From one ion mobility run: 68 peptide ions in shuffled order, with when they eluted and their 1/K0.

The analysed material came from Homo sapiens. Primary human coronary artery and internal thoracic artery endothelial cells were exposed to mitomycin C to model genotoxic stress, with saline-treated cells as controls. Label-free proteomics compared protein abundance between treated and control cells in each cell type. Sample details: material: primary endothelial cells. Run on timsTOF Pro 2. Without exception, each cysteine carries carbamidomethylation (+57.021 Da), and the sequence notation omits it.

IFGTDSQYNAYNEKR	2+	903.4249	18.1	1.122
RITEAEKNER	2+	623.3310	5.3	0.913
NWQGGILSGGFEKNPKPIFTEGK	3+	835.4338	41.4	1.065
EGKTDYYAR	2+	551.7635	6.9	0.915
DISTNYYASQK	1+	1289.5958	14.6	1.542
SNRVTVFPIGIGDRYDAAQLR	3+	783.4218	41.6	1.002
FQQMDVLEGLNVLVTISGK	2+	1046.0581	62.8	1.249
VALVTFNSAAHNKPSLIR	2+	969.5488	31.1	1.260
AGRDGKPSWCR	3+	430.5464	9.3	0.739
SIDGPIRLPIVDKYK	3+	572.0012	39.1	0.856
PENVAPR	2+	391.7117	6.8	0.753
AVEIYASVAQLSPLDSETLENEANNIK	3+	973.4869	56.6	1.157
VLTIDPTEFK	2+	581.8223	38.7	0.946
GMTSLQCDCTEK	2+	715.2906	12.0	1.000
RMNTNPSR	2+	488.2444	5.2	0.811
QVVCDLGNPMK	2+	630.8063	22.3	0.934
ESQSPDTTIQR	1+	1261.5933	8.9	1.537
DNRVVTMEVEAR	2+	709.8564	18.5	1.031
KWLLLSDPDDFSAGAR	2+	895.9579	47.8	1.124
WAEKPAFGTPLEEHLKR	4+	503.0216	26.5	0.881
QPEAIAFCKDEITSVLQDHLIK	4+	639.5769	49.9	0.941
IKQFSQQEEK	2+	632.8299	7.5	0.985
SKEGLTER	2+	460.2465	5.8	0.822
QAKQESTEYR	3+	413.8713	5.5	0.773
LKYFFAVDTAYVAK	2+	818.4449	44.4	1.109
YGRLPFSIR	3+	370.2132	31.7	0.712
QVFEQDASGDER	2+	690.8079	11.0	0.995
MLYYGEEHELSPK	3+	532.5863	22.1	0.886
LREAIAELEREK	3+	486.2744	17.3	0.837
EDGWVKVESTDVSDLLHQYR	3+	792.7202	49.1	1.035
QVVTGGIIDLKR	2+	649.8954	27.3	1.035
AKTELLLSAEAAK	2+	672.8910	22.2	0.983
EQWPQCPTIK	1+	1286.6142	23.5	1.547
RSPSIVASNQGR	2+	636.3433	8.2	0.957
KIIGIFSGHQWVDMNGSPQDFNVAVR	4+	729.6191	50.7	1.018
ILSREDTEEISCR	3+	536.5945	14.0	0.828
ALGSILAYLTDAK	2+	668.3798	59.5	1.002
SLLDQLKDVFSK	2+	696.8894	58.6	1.036
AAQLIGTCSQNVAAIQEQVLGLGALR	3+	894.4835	59.4	1.146
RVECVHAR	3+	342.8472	5.4	0.700
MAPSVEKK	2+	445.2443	6.4	0.809
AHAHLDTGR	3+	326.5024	5.3	0.727
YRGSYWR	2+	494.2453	10.6	0.860
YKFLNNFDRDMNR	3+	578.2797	25.4	0.821
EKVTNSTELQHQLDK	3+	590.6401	11.9	0.870
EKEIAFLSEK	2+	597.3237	22.9	0.933
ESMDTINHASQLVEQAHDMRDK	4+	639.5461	27.9	0.877
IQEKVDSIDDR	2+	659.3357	10.9	0.980
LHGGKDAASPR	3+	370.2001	5.2	0.755
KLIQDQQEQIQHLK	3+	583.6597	15.7	0.894
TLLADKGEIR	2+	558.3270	15.3	0.914
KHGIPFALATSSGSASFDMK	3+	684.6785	36.0	1.031
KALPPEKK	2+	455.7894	4.1	0.788
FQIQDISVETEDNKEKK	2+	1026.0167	25.7	1.187
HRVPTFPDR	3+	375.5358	10.9	0.711
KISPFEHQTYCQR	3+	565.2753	12.3	0.833
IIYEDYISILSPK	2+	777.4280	55.1	1.124
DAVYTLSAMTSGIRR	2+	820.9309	39.0	1.150
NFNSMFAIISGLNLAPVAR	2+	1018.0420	63.0	1.211
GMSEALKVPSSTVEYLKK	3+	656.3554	32.6	0.939
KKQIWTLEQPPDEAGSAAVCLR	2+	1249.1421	34.0	1.307
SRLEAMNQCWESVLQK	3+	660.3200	38.7	0.855
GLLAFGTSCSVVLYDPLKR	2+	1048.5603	55.8	1.314
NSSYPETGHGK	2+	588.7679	5.8	0.890
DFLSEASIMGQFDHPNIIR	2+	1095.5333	57.0	1.351
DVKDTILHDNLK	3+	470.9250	22.4	0.840
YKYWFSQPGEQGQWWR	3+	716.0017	46.2	0.894
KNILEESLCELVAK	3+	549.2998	53.1	0.810